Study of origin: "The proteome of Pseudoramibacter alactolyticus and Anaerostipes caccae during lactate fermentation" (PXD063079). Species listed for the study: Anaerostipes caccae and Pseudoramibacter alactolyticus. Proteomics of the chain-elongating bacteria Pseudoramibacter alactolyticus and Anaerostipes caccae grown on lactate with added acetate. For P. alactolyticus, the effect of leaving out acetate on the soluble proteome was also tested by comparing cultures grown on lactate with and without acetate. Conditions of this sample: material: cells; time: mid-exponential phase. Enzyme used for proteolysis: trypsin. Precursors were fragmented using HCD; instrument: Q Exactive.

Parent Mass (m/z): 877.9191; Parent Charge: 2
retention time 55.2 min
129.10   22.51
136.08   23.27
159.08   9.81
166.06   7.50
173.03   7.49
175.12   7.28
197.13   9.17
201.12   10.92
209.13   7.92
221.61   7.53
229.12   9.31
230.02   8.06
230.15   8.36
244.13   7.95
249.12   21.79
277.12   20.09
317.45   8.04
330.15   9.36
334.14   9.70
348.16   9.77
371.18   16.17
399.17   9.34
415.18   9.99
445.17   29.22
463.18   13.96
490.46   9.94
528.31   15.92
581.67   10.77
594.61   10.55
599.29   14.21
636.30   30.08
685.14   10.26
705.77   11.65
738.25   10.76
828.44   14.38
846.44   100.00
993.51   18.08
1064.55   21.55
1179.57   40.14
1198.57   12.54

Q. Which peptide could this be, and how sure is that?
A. EFADIDAFPIC(+57.02)LDTK
Match probability: 99%

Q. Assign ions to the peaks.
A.
* 636.30 = y5
* 846.44 = y7 +PI
* 993.51 = y8 +F
* 1064.55 = y9 +A
* 1179.57 = y10 +D
* 277.12 = b2 +EF
* 348.16 = b3 +A
* 463.18 = b4 +D
* 129.10 = y1-H2O
* 230.15 = y2-H2O
* 828.44 = y7-H2O
* 330.15 = b3-H2O
* 445.17 = b4-H2O
* 249.12 = a2
* 201.12 = internal DI-CO
* 229.12 = internal DI
* 334.14 = internal FAD
* 371.18 = internal PIC(+57.02)
* 599.29 = internal PIC(+57.02)LD